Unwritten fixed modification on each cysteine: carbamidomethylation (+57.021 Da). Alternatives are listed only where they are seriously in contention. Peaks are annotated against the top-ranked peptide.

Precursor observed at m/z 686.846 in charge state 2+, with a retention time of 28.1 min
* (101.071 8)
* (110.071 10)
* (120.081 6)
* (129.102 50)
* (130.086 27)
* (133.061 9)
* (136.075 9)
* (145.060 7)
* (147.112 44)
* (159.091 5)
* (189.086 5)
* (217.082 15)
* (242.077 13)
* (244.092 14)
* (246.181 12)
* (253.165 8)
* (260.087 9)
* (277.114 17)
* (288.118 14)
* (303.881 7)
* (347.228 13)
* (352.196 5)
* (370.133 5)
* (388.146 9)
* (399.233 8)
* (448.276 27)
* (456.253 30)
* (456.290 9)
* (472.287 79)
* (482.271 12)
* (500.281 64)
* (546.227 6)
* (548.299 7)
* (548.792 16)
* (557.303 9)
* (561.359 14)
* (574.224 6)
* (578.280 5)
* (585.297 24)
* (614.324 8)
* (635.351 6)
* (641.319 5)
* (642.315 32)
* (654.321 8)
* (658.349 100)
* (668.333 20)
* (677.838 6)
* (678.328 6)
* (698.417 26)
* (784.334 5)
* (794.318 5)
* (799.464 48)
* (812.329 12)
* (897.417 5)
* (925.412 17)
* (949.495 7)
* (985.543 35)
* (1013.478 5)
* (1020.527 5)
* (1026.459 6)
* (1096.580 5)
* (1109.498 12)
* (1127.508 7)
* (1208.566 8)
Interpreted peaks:
147.112  y1 +K
246.181  y2 +V
347.228  y3 +T
448.276  y4 +T
561.359  y5 +I
698.417  y6 +H
799.464  y7 +T
985.543  y8 +W
557.303  y9²⁺ +Q
145.060  b2 +GS
260.087  b3 +D
388.146  b4 +Q
574.224  b5 +W
812.329  b7 +TH
925.412  b8 +I
1026.459  b9 +T
1127.508  b10 +T
129.102  y1-H2O
130.086  y1-NH3
1096.580  y9-NH3
548.299  y9-H2O²⁺
548.792  y9-NH3²⁺
242.077  b3-H2O
370.133  b4-H2O
794.318  b7-H2O
1109.498  b10-H2O
1208.566  b11-H2O
546.227  a5
784.334  a7
897.417  a8
677.838  prec-H2O²⁺
678.328  prec-NH3²⁺
244.092  internal-DQ
352.196  internal-THI
101.071  immonium Q
110.071  immonium H
159.091  immonium W
Call: GSDQWTHITTVK
Est. probability: 99%
Chemical formula: C60H93N17O20 | Intensity explained: 50% | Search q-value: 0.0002 | Protein match: Titin (TTN, Q8WZ42) | Protein positions: 21934-21945 | Precursor neutral mass: 1371.677 Da | Stretches of unproven order: G1-S2

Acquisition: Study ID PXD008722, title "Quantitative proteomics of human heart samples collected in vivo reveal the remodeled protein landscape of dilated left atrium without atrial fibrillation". Organism of origin: Homo sapiens. Conditions of this sample: material: right atrium biopsy; clinical group: mitral valve regurgitation; fraction: 12. Proteins were proteolysed with trypsin. The mass spectrometer used was Q Exactive, with HCD as the fragmentation method.